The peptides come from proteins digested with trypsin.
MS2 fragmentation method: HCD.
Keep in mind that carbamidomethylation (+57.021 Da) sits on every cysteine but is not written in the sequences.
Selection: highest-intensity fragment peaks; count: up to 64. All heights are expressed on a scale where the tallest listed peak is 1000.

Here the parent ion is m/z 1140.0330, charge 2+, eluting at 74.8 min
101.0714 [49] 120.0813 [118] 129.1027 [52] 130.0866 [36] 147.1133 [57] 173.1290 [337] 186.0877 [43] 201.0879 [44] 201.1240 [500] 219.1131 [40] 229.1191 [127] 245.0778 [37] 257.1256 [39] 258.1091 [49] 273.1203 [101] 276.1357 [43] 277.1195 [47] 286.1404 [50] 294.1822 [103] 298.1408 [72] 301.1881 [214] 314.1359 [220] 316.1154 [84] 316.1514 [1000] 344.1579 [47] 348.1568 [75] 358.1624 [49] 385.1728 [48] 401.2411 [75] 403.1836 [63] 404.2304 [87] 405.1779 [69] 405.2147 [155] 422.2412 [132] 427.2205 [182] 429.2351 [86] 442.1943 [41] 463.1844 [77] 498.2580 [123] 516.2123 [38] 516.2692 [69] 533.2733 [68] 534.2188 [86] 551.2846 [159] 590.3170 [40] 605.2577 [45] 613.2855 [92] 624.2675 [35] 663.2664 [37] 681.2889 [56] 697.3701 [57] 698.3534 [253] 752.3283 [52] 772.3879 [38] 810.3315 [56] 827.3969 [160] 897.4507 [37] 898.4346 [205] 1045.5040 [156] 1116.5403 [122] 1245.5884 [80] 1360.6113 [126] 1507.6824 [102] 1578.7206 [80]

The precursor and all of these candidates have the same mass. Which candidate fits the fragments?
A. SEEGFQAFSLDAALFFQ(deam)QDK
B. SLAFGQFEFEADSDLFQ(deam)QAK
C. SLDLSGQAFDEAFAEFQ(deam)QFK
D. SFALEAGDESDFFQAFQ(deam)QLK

The answer is C, SLDLSGQAFDEAFAEFQ(deam)QFK. Matched ions (b and y): 1 for A, 2 for B, 18 for C and 1 for D.

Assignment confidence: 99%
Peaks accounted for: Q immonium at 101.0714 | F immonium at 120.0813 | y1-H2O at 129.1027 | y1-NH3 at 130.0866 | y1 at 147.1133 | a2 at 173.1290 | int GQ at 186.0877 | int EA at 201.0879 | b2 at 201.1240 | int AF at 219.1131 | int LD at 229.1191 | int DE at 245.0778 | int GQA at 257.1256 | int Q(deam)Q at 258.1091 | int SGQ at 273.1203 | int QF at 276.1357 | int EF at 277.1195 | y2 at 294.1822 | b3-H2O at 298.1408 | int DEA at 316.1154 | b3 at 316.1514 | int SGQA at 344.1579 | int EAF at 348.1568 | a4 at 401.2411 | y3-H2O at 404.2304 | int FQ(deam)Q at 405.1779 | y3-NH3 at 405.2147 | y3 at 422.2412 | b4 at 429.2351 | int AFDE at 463.1844 | b5-H2O at 498.2580 | b5 at 516.2692 | y4-H2O at 533.2733 | int EFQ(deam)Q at 534.2188 | y4 at 551.2846 | y5 at 698.3534 | b8 at 772.3879 | y6 at 827.3969 | y7 at 898.4346 | y8 at 1045.5040 | y9 at 1116.5403 | y10 at 1245.5884 | y11 at 1360.6113 | y12 at 1507.6824 | y13 at 1578.7206